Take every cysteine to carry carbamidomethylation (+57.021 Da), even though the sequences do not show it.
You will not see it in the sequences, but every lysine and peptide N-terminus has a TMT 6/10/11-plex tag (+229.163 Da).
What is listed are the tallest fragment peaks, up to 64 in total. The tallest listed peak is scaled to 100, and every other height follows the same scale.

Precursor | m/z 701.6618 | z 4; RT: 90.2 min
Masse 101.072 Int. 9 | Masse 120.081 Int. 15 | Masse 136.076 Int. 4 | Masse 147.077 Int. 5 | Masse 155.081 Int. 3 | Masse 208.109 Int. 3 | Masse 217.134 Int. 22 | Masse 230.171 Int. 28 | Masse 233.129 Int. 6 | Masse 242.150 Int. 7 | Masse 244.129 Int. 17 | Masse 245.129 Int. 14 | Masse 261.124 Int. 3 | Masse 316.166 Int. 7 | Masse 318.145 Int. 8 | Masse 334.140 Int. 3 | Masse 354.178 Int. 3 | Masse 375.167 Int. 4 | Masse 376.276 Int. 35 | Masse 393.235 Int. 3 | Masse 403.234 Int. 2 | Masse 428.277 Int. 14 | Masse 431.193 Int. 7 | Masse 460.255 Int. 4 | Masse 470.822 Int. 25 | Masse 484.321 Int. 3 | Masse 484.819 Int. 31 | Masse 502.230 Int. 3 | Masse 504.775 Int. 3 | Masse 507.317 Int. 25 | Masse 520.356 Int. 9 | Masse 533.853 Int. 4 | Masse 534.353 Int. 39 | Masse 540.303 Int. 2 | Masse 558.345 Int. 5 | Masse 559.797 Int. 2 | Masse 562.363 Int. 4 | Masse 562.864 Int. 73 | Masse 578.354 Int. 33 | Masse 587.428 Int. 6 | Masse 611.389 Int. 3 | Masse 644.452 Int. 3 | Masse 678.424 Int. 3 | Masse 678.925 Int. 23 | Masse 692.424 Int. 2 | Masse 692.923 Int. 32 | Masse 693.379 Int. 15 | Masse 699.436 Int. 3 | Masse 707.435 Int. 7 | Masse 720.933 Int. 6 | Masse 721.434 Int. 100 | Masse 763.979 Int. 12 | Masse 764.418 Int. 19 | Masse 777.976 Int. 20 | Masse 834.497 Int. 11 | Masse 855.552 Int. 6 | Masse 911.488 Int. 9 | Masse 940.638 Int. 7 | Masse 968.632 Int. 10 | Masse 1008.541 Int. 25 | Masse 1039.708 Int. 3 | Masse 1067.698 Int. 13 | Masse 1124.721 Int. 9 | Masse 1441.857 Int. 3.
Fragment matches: Q immonium 101.072; F immonium 120.081; Y immonium 136.076; int(GP) 155.081; int(PF-CO) 217.134; intact tag 230.171; int(PY-CO) 233.129; int(LQ) 242.150; int(PF) 245.129; int(PY) 261.124; int(PFA) 316.166; int(GPY) 318.145; int(FAD) 334.140; int(GPYG) 375.167; y1 376.276; b4(2+) 428.277; int(PFAD) 431.193; b5(2+) 484.819; int(PFADA) 502.230; y7(2+) 504.775; y2 507.317; b6(2+) 534.353; y8-H2O(2+) 559.797; b7(2+) 562.864; y3 578.354; b1 587.428; b8(2+) 611.389; b2 644.452; b9(2+) 692.923; y4 693.379; b10(2+) 721.434; y5 764.418; b11(2+) 777.976; b4 855.552; y6 911.488; a5 940.638; b5 968.632; y7 1008.541; a6 1039.708; b6 1067.698; b7 1124.721; b10 1441.857
Call: KGPNIVGPYGILQPFADAMK
Confidence: 99%
Calculated monoisotopic mass: 2802.6075 Da
Error: +3.8 ppm
Share of listed intensity explained: 81%
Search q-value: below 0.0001
Precursor neutral mass: 2802.618 Da

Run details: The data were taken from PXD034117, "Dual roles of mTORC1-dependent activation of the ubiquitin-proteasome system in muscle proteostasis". In terms of species, the sample is from Mus musculus. Recorded for this sample: material: skeletal muscle. Digestion of the proteins employed trypsin. Instrument = Q Exactive HF.